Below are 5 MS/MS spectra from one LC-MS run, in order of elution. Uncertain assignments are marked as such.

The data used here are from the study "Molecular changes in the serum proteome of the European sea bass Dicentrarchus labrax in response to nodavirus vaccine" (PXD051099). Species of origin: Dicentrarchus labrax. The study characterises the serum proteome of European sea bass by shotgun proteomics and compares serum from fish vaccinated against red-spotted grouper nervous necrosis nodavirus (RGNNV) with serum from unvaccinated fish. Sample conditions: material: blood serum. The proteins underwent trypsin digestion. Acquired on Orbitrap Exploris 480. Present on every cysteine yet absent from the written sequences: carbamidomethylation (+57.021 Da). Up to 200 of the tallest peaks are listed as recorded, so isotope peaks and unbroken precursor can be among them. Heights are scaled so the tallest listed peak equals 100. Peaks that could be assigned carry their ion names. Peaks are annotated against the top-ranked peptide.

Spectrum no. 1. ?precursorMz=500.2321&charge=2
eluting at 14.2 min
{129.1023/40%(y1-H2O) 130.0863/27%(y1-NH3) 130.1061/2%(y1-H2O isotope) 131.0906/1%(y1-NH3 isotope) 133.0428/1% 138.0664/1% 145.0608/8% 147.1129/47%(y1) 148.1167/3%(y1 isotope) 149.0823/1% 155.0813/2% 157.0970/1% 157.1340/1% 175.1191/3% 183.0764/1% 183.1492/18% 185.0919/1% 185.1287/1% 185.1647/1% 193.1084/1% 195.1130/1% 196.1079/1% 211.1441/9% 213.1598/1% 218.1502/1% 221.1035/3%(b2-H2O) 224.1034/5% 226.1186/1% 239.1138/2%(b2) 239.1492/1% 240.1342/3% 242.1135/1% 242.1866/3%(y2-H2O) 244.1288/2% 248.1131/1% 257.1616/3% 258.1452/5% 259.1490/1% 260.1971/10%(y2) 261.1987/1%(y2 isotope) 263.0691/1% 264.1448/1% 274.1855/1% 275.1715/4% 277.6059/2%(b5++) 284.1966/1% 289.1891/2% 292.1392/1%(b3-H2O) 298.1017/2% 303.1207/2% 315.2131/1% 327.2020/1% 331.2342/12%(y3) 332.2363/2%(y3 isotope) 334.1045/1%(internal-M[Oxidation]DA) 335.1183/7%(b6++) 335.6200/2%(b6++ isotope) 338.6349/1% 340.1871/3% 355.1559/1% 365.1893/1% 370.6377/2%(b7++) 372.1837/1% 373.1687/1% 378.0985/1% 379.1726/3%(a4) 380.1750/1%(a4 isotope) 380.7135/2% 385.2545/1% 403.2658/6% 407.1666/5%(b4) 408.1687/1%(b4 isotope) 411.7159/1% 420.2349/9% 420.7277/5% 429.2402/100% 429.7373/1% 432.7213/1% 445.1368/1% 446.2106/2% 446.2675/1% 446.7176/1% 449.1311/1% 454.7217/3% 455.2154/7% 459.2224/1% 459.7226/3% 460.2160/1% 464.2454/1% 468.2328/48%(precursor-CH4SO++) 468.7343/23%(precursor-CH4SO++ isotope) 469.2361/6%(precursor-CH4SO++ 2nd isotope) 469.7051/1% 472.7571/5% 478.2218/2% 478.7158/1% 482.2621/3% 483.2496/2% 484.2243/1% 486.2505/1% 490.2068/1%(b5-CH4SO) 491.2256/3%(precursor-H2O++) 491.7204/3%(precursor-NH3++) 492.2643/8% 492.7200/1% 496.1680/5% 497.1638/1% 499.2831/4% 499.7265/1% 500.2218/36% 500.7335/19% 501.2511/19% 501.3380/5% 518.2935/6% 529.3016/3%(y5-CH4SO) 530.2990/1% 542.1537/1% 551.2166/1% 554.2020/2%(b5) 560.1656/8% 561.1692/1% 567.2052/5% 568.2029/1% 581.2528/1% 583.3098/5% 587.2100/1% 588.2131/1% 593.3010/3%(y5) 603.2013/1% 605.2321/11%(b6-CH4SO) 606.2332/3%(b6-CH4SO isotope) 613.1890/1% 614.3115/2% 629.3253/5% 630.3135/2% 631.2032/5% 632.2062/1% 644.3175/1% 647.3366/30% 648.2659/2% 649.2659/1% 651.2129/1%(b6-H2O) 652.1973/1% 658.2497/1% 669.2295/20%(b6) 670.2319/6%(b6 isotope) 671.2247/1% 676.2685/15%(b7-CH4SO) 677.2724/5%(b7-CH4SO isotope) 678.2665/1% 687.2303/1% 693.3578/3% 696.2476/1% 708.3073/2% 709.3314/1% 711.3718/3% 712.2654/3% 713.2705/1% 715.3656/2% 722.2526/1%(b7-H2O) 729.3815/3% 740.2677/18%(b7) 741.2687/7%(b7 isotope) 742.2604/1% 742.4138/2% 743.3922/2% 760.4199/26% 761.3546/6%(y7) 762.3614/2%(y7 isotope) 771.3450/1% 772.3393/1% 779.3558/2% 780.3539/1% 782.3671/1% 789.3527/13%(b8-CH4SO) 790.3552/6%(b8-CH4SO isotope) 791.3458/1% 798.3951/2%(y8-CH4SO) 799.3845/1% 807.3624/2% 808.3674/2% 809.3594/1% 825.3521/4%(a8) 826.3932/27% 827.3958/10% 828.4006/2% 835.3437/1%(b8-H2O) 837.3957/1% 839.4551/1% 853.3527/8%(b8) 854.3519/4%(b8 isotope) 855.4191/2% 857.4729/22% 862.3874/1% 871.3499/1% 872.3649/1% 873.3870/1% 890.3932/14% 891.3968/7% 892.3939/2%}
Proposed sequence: HTAD[Dehydrated]M[Oxidation]DALK (0.75); or HT[Dehydrated]ADM[Oxidation]DALK (0.10); or other (0.15)
The peaks do not settle the modification site.

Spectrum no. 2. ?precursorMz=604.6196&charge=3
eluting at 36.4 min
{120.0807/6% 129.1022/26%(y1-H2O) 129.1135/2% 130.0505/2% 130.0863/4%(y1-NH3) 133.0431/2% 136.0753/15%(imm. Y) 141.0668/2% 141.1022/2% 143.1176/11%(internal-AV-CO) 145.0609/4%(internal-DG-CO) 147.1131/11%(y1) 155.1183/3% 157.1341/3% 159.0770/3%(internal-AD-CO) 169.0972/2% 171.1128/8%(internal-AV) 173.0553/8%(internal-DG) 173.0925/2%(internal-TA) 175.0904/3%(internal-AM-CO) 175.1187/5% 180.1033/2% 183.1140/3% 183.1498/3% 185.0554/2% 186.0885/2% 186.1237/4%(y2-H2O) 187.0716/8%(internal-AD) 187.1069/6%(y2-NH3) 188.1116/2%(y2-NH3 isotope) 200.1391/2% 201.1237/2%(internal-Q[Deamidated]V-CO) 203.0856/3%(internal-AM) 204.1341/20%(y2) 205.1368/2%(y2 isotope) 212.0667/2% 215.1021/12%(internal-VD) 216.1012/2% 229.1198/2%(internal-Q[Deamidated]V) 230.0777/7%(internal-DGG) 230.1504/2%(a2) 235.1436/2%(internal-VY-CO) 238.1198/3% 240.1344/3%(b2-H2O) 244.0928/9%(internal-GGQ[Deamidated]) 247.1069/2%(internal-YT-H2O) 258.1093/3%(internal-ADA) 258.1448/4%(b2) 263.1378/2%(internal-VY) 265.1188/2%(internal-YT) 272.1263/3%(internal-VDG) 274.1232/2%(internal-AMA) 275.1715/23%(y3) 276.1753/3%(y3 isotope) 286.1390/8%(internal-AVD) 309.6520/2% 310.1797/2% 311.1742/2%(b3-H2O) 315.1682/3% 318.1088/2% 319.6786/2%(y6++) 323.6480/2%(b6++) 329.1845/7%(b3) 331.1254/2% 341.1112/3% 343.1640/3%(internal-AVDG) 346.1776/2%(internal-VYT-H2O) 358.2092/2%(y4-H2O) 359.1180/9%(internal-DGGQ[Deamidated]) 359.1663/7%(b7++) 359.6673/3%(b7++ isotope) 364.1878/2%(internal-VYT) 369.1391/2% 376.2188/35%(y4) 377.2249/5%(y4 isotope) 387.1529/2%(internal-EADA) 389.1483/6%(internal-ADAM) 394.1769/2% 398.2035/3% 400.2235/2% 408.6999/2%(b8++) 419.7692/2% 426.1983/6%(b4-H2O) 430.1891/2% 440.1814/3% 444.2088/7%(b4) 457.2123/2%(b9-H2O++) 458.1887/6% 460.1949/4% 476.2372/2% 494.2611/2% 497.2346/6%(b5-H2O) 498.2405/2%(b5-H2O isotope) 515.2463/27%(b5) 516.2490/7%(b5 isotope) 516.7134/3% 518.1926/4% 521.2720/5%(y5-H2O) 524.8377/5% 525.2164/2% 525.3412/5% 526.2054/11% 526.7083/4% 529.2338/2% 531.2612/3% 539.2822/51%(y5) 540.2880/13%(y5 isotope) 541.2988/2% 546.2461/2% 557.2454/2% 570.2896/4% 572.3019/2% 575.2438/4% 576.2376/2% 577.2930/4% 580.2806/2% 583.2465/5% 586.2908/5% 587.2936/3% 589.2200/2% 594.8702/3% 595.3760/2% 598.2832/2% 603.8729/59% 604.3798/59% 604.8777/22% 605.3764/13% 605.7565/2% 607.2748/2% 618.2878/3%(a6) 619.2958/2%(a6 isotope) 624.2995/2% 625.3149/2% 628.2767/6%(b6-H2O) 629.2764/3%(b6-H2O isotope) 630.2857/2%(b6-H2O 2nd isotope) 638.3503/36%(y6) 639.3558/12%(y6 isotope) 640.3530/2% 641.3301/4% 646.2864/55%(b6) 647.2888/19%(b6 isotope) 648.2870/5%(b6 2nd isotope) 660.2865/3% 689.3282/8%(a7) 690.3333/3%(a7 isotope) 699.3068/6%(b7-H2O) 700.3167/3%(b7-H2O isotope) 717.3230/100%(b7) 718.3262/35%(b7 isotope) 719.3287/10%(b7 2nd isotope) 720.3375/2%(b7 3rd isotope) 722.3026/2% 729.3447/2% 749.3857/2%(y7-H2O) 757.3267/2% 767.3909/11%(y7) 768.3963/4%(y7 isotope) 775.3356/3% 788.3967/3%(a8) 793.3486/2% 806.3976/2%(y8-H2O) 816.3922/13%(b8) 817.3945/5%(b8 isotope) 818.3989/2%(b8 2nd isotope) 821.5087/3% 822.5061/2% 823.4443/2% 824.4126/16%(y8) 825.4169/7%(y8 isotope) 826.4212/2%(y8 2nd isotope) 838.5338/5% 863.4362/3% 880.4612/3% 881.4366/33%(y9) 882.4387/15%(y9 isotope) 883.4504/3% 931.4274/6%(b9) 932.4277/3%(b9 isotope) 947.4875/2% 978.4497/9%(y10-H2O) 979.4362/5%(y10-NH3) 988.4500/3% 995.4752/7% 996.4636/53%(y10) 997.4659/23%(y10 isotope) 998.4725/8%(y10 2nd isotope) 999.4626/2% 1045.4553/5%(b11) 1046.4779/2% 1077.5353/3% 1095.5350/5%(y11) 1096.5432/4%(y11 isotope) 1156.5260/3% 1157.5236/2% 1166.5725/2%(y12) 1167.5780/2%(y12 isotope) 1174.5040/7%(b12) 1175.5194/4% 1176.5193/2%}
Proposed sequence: KEADAMAVDGGQ[Deamidated]VYTAGK (0.99)

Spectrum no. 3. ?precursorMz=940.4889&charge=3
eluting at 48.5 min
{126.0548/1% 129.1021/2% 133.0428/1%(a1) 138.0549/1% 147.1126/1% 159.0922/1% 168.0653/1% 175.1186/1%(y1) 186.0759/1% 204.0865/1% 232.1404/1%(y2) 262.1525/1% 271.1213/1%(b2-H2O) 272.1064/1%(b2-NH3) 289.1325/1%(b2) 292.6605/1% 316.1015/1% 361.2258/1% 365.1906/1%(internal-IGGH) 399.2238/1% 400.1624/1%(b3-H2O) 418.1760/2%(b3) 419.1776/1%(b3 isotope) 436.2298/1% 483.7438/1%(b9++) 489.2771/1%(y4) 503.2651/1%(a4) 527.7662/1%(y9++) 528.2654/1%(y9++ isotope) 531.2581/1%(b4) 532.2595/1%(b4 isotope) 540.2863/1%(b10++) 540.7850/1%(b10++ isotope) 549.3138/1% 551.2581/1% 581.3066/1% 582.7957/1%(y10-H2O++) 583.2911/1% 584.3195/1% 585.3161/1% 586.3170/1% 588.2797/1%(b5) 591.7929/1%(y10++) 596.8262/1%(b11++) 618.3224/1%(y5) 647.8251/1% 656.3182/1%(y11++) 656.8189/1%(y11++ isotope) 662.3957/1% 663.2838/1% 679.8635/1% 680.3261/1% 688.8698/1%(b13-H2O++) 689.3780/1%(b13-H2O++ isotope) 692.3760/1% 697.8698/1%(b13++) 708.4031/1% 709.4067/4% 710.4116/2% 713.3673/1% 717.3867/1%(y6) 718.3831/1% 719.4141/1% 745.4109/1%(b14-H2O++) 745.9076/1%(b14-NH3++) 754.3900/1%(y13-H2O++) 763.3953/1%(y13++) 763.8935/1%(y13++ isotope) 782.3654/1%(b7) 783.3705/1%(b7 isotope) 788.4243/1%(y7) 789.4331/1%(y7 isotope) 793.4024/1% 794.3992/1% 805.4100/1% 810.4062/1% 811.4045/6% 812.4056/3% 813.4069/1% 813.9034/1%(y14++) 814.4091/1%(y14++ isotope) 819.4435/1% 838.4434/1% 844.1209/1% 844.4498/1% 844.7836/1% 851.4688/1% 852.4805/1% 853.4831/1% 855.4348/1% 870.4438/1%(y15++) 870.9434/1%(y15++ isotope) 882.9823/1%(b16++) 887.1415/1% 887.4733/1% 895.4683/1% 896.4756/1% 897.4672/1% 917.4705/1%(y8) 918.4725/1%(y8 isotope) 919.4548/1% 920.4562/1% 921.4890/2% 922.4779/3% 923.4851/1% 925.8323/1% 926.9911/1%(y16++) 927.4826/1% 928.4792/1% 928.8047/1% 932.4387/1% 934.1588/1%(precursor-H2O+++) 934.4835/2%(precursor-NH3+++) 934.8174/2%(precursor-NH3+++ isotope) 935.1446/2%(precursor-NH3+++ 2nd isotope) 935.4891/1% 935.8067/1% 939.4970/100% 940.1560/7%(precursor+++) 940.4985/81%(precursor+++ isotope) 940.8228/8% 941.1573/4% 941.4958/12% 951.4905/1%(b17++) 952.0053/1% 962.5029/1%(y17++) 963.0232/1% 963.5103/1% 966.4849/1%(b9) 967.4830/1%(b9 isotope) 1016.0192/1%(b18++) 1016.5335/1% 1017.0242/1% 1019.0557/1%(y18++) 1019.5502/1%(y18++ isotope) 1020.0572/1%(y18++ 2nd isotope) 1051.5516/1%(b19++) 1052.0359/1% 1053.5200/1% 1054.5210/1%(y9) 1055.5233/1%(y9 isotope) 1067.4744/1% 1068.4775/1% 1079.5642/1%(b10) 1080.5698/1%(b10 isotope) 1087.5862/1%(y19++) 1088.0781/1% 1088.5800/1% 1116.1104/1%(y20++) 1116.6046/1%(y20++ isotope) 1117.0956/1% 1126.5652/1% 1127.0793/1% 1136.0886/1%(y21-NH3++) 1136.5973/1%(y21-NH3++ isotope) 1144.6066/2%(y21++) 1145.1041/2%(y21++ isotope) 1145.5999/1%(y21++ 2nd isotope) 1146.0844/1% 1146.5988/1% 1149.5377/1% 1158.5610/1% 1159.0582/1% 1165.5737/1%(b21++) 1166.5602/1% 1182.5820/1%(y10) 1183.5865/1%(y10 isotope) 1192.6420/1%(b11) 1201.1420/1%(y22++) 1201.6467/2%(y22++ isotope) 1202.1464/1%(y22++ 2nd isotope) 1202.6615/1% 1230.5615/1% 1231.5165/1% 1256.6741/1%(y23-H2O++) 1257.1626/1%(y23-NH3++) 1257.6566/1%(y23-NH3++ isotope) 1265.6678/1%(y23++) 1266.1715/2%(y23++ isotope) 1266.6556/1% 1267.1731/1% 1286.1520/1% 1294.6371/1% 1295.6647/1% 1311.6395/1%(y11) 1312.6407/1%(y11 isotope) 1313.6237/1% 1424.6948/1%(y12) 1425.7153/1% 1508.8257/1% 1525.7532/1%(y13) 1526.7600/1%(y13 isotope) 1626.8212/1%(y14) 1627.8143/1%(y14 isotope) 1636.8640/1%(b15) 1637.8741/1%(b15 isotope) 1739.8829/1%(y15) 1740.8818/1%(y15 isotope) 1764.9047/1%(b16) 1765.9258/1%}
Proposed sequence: CKEIGGHLAILTTIEQHEAVEKEGR at M+1 (0.99)

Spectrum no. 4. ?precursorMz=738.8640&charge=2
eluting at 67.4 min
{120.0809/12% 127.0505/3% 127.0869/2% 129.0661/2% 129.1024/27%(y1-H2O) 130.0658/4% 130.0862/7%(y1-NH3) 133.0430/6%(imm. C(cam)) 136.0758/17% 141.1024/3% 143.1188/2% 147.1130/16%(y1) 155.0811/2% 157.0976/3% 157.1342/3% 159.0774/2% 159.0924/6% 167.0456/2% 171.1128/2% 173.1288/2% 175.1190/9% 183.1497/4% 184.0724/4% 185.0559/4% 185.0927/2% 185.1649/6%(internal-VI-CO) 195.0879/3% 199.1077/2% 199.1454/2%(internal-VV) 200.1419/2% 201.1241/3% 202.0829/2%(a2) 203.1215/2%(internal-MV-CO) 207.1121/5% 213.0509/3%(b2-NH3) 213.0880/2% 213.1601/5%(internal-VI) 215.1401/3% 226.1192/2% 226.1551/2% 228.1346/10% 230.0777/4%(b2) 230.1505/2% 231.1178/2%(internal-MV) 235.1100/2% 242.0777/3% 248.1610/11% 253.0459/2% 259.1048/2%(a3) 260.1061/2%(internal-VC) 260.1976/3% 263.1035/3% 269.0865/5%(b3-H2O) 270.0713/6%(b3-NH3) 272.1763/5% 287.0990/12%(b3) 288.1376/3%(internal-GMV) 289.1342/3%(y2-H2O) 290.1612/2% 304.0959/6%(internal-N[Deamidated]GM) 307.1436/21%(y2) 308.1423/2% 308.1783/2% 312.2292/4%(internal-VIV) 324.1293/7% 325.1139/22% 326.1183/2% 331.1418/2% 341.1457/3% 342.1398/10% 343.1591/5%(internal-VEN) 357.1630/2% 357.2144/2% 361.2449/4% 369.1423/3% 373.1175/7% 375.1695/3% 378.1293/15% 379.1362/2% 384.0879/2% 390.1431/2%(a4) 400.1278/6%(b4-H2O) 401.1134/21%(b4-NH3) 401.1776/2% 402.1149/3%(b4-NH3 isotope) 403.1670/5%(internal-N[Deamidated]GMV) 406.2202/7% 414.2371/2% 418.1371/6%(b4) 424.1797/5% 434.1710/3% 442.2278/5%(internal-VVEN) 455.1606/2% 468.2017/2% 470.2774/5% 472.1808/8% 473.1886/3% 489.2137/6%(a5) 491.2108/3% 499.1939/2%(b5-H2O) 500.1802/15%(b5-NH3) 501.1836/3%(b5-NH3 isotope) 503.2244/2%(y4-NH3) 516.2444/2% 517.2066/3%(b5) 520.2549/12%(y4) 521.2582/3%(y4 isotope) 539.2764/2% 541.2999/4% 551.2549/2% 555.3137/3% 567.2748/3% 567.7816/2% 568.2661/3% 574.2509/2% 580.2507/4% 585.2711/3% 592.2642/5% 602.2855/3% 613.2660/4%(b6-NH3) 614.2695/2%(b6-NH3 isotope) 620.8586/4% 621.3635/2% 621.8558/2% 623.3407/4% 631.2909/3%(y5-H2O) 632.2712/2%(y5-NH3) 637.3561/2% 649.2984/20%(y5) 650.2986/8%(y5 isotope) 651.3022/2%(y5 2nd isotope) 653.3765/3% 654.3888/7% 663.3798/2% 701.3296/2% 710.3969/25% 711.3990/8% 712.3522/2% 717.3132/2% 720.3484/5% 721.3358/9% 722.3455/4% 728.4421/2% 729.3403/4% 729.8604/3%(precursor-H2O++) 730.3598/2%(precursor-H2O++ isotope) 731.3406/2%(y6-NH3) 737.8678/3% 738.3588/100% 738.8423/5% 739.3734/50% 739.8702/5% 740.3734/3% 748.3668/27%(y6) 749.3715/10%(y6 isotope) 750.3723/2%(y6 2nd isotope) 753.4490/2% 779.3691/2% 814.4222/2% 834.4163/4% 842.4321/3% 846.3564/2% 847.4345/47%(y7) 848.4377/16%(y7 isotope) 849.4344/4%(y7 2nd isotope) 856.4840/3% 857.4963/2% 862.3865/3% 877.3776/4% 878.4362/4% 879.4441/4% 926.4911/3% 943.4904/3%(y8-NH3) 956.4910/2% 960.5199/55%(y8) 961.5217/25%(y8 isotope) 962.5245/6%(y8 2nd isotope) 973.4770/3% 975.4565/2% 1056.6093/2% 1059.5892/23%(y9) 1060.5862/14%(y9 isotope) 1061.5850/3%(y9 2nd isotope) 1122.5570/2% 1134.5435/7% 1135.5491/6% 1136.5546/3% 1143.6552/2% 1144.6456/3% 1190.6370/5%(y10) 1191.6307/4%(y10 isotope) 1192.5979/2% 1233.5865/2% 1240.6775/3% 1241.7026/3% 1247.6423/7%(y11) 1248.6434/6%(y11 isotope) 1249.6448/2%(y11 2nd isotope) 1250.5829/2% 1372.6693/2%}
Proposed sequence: NN[Deamidated]GMVIVVENVCK (0.98)

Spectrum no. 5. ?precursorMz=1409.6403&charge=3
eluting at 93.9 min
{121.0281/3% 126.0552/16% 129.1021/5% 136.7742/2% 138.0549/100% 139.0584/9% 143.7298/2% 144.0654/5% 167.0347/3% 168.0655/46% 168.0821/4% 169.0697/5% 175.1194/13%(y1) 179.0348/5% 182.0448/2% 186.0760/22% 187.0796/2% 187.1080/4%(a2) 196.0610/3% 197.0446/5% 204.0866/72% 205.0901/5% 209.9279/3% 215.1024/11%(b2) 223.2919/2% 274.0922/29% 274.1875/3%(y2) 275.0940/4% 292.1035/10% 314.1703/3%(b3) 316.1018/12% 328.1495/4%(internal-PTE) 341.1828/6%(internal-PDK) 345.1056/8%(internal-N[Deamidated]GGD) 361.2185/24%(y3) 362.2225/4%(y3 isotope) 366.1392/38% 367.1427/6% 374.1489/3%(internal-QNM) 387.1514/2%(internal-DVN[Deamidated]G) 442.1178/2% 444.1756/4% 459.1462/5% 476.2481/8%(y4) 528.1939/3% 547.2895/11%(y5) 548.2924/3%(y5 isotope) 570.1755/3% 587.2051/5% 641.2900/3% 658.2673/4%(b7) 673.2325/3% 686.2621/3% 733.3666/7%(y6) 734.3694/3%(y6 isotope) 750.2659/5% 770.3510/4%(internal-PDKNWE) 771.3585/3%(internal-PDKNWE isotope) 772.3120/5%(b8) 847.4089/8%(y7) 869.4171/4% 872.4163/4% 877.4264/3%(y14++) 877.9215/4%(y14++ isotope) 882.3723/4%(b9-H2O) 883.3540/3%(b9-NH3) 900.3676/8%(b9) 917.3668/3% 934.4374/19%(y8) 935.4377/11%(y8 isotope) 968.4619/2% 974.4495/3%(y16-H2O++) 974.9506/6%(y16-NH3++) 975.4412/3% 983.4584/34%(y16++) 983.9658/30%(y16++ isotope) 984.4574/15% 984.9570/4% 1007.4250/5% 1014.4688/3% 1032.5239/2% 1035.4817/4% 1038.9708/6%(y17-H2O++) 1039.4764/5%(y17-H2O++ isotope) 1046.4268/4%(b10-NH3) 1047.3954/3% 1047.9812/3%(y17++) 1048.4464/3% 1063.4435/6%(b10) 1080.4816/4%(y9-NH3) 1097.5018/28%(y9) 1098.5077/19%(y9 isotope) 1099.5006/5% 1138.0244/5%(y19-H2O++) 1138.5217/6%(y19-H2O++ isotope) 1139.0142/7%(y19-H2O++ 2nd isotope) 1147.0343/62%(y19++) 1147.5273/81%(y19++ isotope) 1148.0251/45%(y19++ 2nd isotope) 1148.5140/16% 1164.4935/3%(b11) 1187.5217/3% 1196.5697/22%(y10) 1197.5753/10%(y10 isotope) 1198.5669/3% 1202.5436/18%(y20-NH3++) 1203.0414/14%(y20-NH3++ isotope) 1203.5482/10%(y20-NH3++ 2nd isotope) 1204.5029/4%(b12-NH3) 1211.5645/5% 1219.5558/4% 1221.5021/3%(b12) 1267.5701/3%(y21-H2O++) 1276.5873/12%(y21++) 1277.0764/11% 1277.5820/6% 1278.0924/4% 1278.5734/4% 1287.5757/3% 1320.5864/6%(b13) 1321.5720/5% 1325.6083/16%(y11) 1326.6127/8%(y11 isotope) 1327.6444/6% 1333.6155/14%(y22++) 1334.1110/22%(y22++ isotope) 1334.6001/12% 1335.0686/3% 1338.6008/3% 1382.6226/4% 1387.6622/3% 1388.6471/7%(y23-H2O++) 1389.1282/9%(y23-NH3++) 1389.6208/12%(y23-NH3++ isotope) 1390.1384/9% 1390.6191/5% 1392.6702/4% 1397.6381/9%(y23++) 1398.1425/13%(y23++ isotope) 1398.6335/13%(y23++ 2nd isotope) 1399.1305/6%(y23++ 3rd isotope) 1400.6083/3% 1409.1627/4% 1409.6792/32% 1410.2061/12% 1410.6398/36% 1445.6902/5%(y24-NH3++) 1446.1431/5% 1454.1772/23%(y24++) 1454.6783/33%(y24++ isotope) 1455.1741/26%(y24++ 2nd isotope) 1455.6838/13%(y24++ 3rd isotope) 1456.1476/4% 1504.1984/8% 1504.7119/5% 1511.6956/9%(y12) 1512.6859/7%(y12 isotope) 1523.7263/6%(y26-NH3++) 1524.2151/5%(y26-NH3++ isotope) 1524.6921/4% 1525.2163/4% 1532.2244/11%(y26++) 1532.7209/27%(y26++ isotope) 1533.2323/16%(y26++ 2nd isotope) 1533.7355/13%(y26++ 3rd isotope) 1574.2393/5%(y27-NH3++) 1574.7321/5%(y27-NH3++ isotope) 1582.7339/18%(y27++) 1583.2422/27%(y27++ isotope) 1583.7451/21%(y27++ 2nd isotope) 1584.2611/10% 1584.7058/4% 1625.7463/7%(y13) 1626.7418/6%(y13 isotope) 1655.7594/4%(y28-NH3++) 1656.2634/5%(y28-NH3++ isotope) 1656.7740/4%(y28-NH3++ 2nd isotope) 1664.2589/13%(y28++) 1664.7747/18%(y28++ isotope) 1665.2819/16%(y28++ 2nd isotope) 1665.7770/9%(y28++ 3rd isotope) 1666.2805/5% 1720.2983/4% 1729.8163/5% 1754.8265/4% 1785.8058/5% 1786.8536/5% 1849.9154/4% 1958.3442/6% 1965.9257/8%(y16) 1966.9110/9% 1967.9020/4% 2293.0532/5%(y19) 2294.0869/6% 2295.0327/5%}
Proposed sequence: VDVN[Deamidated]GGDNQYTGVLQNMQPTEPDKNWEVYSNWADSVR (0.85); or VDVNGGDN[Deamidated]QYTGVLQNMQPTEPDKNWEVYSNWADSVR (0.05)
The peaks do not settle the modification site.